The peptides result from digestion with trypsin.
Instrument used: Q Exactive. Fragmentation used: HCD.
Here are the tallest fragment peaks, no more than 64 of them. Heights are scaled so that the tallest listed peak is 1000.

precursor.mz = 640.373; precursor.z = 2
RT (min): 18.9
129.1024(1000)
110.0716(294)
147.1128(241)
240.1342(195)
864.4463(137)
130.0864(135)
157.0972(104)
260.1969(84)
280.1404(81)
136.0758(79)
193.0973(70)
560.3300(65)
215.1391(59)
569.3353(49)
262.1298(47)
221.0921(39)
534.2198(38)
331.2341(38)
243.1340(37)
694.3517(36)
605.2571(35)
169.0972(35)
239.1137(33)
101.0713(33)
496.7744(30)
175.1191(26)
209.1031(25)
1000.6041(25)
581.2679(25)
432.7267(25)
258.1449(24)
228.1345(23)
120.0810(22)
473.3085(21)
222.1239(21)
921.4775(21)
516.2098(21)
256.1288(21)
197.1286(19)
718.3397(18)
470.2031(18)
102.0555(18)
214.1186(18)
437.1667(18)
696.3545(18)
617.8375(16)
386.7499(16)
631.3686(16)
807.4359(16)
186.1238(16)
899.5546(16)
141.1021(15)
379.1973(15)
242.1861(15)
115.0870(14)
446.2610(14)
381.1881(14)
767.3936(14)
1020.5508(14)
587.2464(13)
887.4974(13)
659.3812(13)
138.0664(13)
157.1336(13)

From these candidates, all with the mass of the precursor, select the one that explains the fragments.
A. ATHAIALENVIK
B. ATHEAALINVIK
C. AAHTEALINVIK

C.

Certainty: confident
Annotation: 147.1128 -> y1; 260.1969 -> y2; 473.3085 -> y4; 899.5546 -> y8; 1000.6041 -> y9; 569.3353 -> y10^2; 280.1404 -> b3; 381.1881 -> b4; 581.2679 -> b6; 694.3517 -> b7; 807.4359 -> b8; 921.4775 -> b9; 1020.5508 -> b10; 129.1024 -> y1-H2O; 130.0864 -> y1-NH3; 242.1861 -> y2-H2O; 560.3300 -> y10-H2O^2; 262.1298 -> b3-H2O; 115.0870 -> a2; 631.3686 -> prec-H2O^2; 102.0555 -> Imm-E; 110.0716 -> Imm-H